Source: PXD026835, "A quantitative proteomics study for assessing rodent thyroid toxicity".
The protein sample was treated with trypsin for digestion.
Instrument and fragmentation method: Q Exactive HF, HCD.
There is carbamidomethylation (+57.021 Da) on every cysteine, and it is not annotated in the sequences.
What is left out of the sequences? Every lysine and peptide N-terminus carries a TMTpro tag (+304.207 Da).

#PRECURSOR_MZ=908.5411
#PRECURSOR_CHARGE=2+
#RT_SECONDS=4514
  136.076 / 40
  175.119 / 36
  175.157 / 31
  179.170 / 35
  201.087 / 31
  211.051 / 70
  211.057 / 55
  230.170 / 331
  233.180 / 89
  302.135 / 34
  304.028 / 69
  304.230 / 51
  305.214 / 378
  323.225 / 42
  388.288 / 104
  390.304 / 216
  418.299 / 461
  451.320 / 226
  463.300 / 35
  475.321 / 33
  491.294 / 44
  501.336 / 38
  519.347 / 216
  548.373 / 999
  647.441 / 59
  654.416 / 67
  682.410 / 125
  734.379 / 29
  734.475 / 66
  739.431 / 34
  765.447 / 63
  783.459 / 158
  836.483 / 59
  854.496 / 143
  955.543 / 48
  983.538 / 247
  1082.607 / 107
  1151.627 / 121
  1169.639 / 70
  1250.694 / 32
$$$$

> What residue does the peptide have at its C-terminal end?
Lysine, symbol K.

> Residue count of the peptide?
It has 11 residues.

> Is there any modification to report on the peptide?
None.

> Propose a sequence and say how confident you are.
LTYTAEVSVPK
Confidence in the match: firm, 99%

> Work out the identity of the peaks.
mz,ion
136.076,imm(Y)
201.087,internal AE
302.135,internal TAE
305.214,intact tag
390.304,a1
418.299,b1
451.320,y1
501.336,b2-H2O
519.347,b2
548.373,y2
647.441,y3
654.416,a3
682.410,b3
734.475,y4
765.447,b4-H2O
783.459,b4
836.483,b5-H2O
854.496,b5
955.543,a6
983.538,b6
1082.607,b7
1151.627,b8-H2O
1169.639,b8
1250.694,b9-H2O